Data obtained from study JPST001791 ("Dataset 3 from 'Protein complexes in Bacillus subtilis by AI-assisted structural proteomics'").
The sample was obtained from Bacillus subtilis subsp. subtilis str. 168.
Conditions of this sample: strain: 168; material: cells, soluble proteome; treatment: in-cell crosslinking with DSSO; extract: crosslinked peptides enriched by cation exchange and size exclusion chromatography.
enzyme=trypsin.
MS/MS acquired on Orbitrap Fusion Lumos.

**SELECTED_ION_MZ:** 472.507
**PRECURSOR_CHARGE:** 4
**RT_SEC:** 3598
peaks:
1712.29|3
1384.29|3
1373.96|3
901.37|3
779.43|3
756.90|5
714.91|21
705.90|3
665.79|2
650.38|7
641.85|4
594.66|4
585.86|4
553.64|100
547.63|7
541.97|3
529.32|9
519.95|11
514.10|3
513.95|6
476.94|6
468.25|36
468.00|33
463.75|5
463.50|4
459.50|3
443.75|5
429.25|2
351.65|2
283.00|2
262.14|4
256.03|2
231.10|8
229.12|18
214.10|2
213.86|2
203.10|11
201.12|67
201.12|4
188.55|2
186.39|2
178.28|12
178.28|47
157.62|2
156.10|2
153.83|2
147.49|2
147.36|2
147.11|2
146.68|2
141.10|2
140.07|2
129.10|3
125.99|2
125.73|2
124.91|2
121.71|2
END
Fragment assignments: 147.11 [y1+ +K]; 262.14 [y2+ +D]; 529.32 [y9++]; 585.86 [y10++ +L]; 650.38 [y11++ +E]; 714.91 [y12++ +E]; 476.94 [y12+++]; 779.43 [y13++ +E]; 519.95 [y13+++]; 553.64 [y14+++ +T]; 443.75 [y15++++ +L]; 229.12 [b2+ +DL]; 756.90 [b13++]; 129.10 [y1-H2O+]; 705.90 [y12-H2O++]; 201.12 [a2+]; 468.00 [p-H2O++++]; 468.25 [p-NH3++++]; 203.10 [internal-TE-CO]; 231.10 [internal-TE]
Match: DLTEEELGKIRDIIDK (99%)
Chemical formula: C81H139N21O30
Theoretical neutral mass: 1885.9997 Da
Bonds covered: 10 of 15
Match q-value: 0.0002
From protein: Small ribosomal subunit protein uS13 (rpsM, P20282)
Protein positions: 47-62
Organism: Bacillus subtilis
Residues the ladder does not order: G8-I13